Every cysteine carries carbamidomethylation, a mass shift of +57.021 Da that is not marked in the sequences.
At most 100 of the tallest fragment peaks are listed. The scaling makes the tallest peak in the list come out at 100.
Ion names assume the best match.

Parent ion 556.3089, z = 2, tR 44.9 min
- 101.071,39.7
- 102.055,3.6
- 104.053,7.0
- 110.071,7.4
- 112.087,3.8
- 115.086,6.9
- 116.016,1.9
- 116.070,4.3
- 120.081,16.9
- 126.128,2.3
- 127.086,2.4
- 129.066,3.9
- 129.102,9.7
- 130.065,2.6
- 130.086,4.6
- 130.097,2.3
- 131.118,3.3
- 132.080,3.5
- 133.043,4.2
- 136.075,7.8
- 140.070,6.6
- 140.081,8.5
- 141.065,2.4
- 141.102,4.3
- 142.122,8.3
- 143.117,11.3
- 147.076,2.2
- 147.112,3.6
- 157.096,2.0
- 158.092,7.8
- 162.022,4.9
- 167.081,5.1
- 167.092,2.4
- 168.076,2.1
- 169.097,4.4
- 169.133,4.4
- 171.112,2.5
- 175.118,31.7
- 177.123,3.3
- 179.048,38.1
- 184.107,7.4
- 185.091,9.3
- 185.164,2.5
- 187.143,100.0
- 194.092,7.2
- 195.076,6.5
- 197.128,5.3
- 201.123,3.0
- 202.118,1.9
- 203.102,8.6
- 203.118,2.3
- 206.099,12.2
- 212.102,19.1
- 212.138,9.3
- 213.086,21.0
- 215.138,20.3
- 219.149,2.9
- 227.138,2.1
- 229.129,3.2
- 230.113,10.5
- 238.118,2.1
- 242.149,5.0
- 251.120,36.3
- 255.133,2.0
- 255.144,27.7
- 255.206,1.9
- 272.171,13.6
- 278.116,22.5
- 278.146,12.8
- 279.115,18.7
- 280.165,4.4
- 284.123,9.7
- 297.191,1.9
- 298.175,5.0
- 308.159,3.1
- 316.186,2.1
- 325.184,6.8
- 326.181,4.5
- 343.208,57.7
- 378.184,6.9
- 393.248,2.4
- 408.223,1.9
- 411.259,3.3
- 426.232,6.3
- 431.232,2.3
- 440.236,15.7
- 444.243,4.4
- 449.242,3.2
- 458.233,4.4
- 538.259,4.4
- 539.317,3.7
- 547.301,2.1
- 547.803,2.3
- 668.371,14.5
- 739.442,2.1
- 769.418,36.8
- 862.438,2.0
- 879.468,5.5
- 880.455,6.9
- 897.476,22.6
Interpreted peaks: {"175.118": "y1", "272.171": "y2", "343.208": "y3", "458.233": "y4", "278.146": "y5^2", "668.371": "y6", "897.476": "y8", "449.242": "y8^2", "215.138": "b2", "444.243": "b4", "158.092": "y1-NH3", "255.144": "y2-NH3", "326.181": "y3-NH3", "538.259": "y5-NH3", "879.468": "y8-H2O", "880.455": "y8-NH3", "440.236": "y8-H2O^2", "197.128": "b2-H2O", "325.184": "b3-H2O", "426.232": "b4-H2O", "539.317": "b5-H2O", "187.143": "a2", "547.301": "precursor-H2O^2", "141.102": "internal AP-CO", "169.097": "internal AP", "185.091": "internal PD-CO", "202.118": "internal QT-CO", "212.102": "internal QT-H2O", "213.086": "internal PD", "230.113": "internal QT", "242.149": "internal LQ", "284.123": "internal PDA", "101.071": "Q immonium", "112.087": "R-NH3 immonium", "547.803": "precursor-H2O^2+i"}
Call: TLQTLPDAPR 0.99
Modifications: none
Formula: C48H82N14O16
Calculated monoisotopic mass: 1110.6033 Da
Share of listed intensity explained: 55%
Protein: Fibronectin type III domain containing protein (Bm4801, A0A4E9F3V9)
Precursor neutral mass: 1110.603 Da
Cleavage: one end was not made by the enzyme
Residues whose order the peaks leave open: T1-L2, Q3-T4

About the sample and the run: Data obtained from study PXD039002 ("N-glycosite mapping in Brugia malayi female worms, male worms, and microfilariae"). Organism(s): Brugia malayi. Sample details: material: microfilariae; time: microfilariae; treatment: PNGase F deglycosylation in 18O water; extract: total tryptic peptides (no enrichment). Digest: trypsin. Spectra were acquired by HCD fragmentation; the instrument was Q Exactive.